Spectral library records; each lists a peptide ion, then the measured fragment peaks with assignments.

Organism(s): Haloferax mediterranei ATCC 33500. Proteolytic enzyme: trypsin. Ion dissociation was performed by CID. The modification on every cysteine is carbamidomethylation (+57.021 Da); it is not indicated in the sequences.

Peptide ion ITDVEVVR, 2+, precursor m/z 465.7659
72.079 24 Imm-V
74.058 11
86.096 100 Imm-L/I
86.232 4
86.299 5
92.017 9
109.981 27
113.072 4
123.115 11
130.087 6
141.067 13
142.124 29
143.163 3
145.094 21
152.104 10
168.064 17
168.089 3
173.092 22
175.119 26 y1
186.083 6
187.143 44 a2
188.552 3
202.104 6
202.521 4
215.140 96 b2
217.079 11
243.152 15
264.987 18
265.983 7
270.109 19
278.114 6
280.157 7
287.578 10
288.151 6
299.167 26
312.159 10 b3-H2O
330.167 7 b3
345.146 9
346.178 6
356.225 7 y3-NH3
357.194 11
359.160 24
371.188 29
374.256 5
378.900 27
387.158 4
389.991 4
397.063 27
407.939 3
409.231 16 y7²⁺
425.110 6
433.915 22
435.734 12
442.236 6
448.210 12
457.148 24
457.184 5
457.219 15
470.746 3
471.602 12
484.280 18 y4-H2O
484.325 3
488.106 15
493.270 13
502.295 18 y4
518.261 9
527.762 3
539.905 22
544.254 12
544.301 2
549.012 5
589.378 6
590.309 9
596.687 11
596.731 3
600.311 3
601.363 30 y5
604.317 4
620.289 11
669.319 2
675.321 3
686.398 5
689.354 7
692.214 9
701.198 6
716.391 50 y6
716.642 7
717.706 3
720.286 2
723.378 8
759.416 3
791.450 3
800.435 3
817.425 24 y7
817.865 3
818.133 2
818.459 3
818.809 3
827.436 5
1084.574 6
Match confidence: 0.95

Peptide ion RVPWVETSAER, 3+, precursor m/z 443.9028
55.053 8
60.043 5
70.064 19 Imm-P
72.080 100 Imm-V
74.059 19 Imm-T
86.095 17
100.111 6
101.070 5
102.055 34 Imm-E
105.054 10
115.084 6
116.072 5
127.048 6
129.101 16
130.064 21
140.068 6
159.077 11 internal SA
175.119 31 y1
198.129 5
199.180 13
201.123 7 internal VE-CO
222.619 11
226.117 8
228.180 6 a2
229.117 11 internal VE
231.622 13 y4²⁺
247.158 12
251.114 6
253.162 6
256.176 30 b2
270.157 19 b4²⁺
273.136 6 y5-H2O²⁺
282.141 11 y5²⁺
283.178 12
283.656 6
287.130 9 y2-NH3
295.639 10
307.892 6
319.686 9
328.653 19
333.706 5
337.661 8 y6-H2O²⁺
345.467 4
353.147 6
354.167 4
369.175 8
375.203 12 y3
384.210 12 b6²⁺
387.729 4
392.245 8
399.197 7
410.246 13
412.178 12
415.062 5
421.728 18
425.737 8 b7-H2O²⁺
427.279 5
431.902 17
434.732 18 b7²⁺
436.533 9
437.900 26 parent-H2O³⁺
438.224 14 parent-NH3³⁺
440.251 9
458.232 7
460.183 4
460.233 7
462.230 31 y4
467.757 6
476.287 7
481.317 6
482.166 7
509.313 12
510.324 8
511.314 6 a4
518.915 9
522.220 5
524.310 5
524.596 6
530.604 7
539.310 43 b4
539.894 11
546.264 5
563.276 28 y5
567.234 5
568.937 10
582.794 7
585.275 5
585.310 6
610.372 6
615.772 5
638.373 24 b5
661.347 9
671.804 5
674.312 18 y6-H2O
692.316 34 y6
708.379 5
767.402 11
769.420 4
791.380 5 y7
804.452 6
Match confidence: 0.99

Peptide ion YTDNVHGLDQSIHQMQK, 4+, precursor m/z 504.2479
56.049 7
73.456 4
74.059 9
76.449 6
84.044 11 Imm-Q-NH3
84.079 5
86.095 6 Imm-L/I
101.068 3
104.053 4 Imm-M
110.071 25 Imm-H
119.047 8
127.084 5
129.101 9 y1-H2O
130.086 6 y1-NH3
135.046 3
136.075 100 Imm-Y
140.068 3
144.119 5
145.038 4
147.114 12 y1
155.115 5
162.074 5
164.070 4
166.061 4
173.055 3
175.116 8
187.128 4
189.086 3
192.102 10
195.087 4
236.017 5
237.123 6 a2
240.005 5
242.108 4
243.073 5
251.146 8
252.106 4
257.162 4 y2-H2O
258.144 7 y2-NH3
280.980 7
287.136 6
293.117 5
299.134 4
319.174 5
331.122 5 internal TDN
337.158 4
338.200 4
345.059 5
374.167 7
375.762 3
406.212 3 y3
430.187 4
436.729 4
457.222 3
461.960 7
463.219 4
484.205 4
485.278 3
488.287 3
488.733 5
491.740 12 y8-NH3²⁺
492.302 5
493.232 7
493.488 4
495.254 5
500.232 4
500.498 5
500.750 8
516.253 7
522.241 4
525.238 3
534.594 4
540.936 7
545.940 4
551.267 6
553.295 6
557.557 4
567.358 5
572.255 7 b10²⁺
578.607 6
583.943 16 y15³⁺
584.607 8
611.945 4
612.625 8
617.632 36 y16³⁺
618.299 28
621.295 4
637.307 3
642.826 6 y11²⁺
669.863 3
670.349 6
671.324 14 y5
679.346 5
711.351 5 y12²⁺
724.346 5
760.891 4 y13²⁺
782.442 3
836.347 4
853.386 4
1067.472 4
Match confidence: 0.90

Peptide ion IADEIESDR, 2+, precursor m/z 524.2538
79.052 13
86.096 100 Imm-L/I
86.130 4
88.040 8 Imm-D
110.069 5
117.090 9
120.080 2
120.706 4
129.142 15
136.042 2
157.133 11 a2
171.113 1
175.121 13 y1
177.016 5
185.127 32 b2
185.169 2
187.079 3
197.123 8
212.100 12
213.094 1
240.096 4
269.136 1
287.133 3
297.801 9
300.151 1 b3
305.129 5
316.274 6
372.855 3
377.171 4 y3
377.411 4
380.215 1
382.850 4
383.131 2
384.968 4
394.404 9
394.501 1
401.199 6 a4
412.186 5
416.168 8
416.265 1
421.001 2
423.726 2
427.223 11
429.190 4 b4
431.785 8
441.799 5
446.786 5
453.332 2
457.139 3
460.916 6
464.019 11
464.064 2
464.773 2
464.809 1
476.239 3
479.442 3
479.665 11
483.340 11
487.205 7
488.749 8
489.229 2
501.715 6
504.063 2
506.211 22 y4
509.210 8
510.704 4
513.213 5
514.321 6
515.320 10
531.663 2
542.290 6 b5
591.335 7
604.264 5
619.307 12 y5
619.385 2
619.787 1
620.071 1
663.843 1
669.399 3
738.879 2
748.329 4 y6
758.416 2
790.361 9
791.401 4
845.370 3 y7-H2O
862.384 2
863.366 37 y7
863.483 2
864.648 1
865.360 3
866.123 1
934.403 10 y8
939.733 1
1052.650 2
Match confidence: 0.99

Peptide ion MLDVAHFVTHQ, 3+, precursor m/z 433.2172
56.049 25
57.051 12
61.084 17
72.080 24 Imm-V
74.060 8 Imm-T
86.095 13 Imm-L/I
100.074 10
101.070 14 Imm-Q
104.053 100 Imm-M
104.091 3
110.070 24 Imm-H
130.050 6 y1-NH3
147.076 45 y1
157.103 8
158.088 12
172.113 13
181.107 9
187.106 12
200.139 6
205.040 11
215.104 6
217.137 90 a2
219.137 8
223.107 8
239.112 8 internal TH
245.130 3 b2
267.110 9 y2-NH3
279.629 7
284.133 24 y2
294.120 9
294.177 6
316.021 6
320.159 8
325.155 7 b6-H2O²⁺
330.154 8
332.022 3
334.158 5
346.221 12
353.197 6
362.167 3
365.195 4
367.183 13
368.870 11
373.519 5
385.147 7
387.667 7
400.505 4
409.205 8
411.210 10 y7-H2O²⁺
415.194 5
417.221 13
417.850 4
421.160 10
421.663 14
423.201 6
427.062 7
427.200 34
440.224 6
461.730 4
463.230 10
465.225 5
470.250 15
482.288 3
484.249 16 y4
485.241 8
508.267 7
511.259 9
517.261 4
518.246 11 y9-H2O²⁺
519.277 4
521.458 10
525.208 6
527.261 49 y9²⁺
537.279 5
541.265 8
547.272 9
550.207 7
552.281 7
567.283 4 b10-H2O²⁺
567.787 8
575.790 4
583.797 35 y10²⁺
584.304 37 y10²⁺ 13C
584.872 3
586.277 8
598.275 4
622.312 3
630.202 3
631.319 9 y5
669.746 4
686.382 7
689.307 5
690.368 3
697.212 8
736.359 7
801.490 15
826.383 3
840.404 5
866.450 5
890.446 4
Match confidence: 0.98